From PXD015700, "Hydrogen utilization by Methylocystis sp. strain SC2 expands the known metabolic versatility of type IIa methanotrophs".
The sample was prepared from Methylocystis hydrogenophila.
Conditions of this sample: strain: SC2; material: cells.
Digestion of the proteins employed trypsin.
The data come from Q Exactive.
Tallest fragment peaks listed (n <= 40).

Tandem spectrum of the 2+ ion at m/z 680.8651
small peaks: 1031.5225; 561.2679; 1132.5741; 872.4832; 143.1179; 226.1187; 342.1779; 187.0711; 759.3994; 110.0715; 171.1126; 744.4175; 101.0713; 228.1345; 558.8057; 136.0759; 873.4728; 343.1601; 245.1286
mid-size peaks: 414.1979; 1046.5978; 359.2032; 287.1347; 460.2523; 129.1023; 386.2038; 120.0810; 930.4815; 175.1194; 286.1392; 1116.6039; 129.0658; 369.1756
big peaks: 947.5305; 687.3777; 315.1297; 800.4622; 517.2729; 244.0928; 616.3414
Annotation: y9 = 947.5305 | y7 = 687.3777 | b4 = 315.1297 | y8 = 800.4622 | y5 = 517.2729 | b3 = 244.0928 | y6 = 616.3414 | b5 = 414.1979 | y10 = 1046.5978 | y3 = 359.2032 | a4 = 287.1347 | y4 = 460.2523 | a5 = 386.2038 | immonium F = 120.0810 | y1 = 175.1194 | internal DAV = 286.1392 | b2 = 129.0658 | b6 = 561.2679 | internal AV-CO = 143.1179 | y3-NH3 = 342.1779 | internal AD = 187.0711 | internal AV = 171.1126 | a2 = 101.0713 | internal AVG = 228.1345 | internal GTPS = 343.1601
Interpretation: GADAVFIAVGTPSR - 99%
PTMs: none
Chemical formula: C60H97N17O19
Calculated mass: 1359.7147 Da
Intensity explained: 82%
Neutral mass: 1359.716 Da